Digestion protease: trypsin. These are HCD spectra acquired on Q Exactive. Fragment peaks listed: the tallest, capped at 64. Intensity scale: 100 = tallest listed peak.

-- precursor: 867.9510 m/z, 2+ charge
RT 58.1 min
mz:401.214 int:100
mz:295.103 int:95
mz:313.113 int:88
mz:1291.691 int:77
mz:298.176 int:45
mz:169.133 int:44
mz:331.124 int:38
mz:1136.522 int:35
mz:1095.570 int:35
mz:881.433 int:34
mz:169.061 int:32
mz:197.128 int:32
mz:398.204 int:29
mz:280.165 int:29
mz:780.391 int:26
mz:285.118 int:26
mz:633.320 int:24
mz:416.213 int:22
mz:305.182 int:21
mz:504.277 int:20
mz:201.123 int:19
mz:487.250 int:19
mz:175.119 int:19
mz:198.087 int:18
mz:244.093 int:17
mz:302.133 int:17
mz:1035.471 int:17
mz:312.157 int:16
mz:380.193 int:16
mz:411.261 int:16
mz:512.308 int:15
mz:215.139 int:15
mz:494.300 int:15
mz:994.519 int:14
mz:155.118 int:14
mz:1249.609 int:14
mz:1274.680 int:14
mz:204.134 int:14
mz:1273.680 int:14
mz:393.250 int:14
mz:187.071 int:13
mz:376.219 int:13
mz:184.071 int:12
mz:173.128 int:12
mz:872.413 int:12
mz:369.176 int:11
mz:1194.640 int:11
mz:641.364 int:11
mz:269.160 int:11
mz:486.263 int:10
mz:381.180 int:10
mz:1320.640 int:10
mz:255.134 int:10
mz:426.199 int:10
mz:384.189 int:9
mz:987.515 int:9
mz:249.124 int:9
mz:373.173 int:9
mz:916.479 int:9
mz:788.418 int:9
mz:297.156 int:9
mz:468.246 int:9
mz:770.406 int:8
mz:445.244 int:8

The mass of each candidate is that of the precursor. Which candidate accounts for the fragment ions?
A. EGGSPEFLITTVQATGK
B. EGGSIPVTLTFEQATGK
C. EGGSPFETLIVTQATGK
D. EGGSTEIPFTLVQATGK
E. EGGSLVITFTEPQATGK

B.

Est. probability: 99%
Fragment ions:
313.113 → b4-H2O+
1291.691 → y12+
298.176 → int SIP
331.124 → b4+
1095.570 → y10+
881.433 → y8+
169.061 → b2-H2O+
280.165 → int SIP-H2O
780.391 → y7+
633.320 → y6+
305.182 → y3+
504.277 → y5+
487.250 → y5-NH3+
244.093 → b3+
411.261 → int IPVT
512.308 → int PVTLT
994.519 → y9+
1274.680 → y12-H2O+ 13C
204.134 → y2+
1273.680 → y12-H2O+
187.071 → b2+
376.219 → y4+
1194.640 → y11+
486.263 → y5-H2O+
426.199 → b5-H2O+
Looks chimeric with: ISVDALTYNEIDPER (2+, m/z 867.93): y1+ 175.119, b2+ 201.123, y3+ 401.214, y7+ 872.413, y8+ 1035.471, y9+ 1136.522, y10+ 1249.609, y11+ 1320.640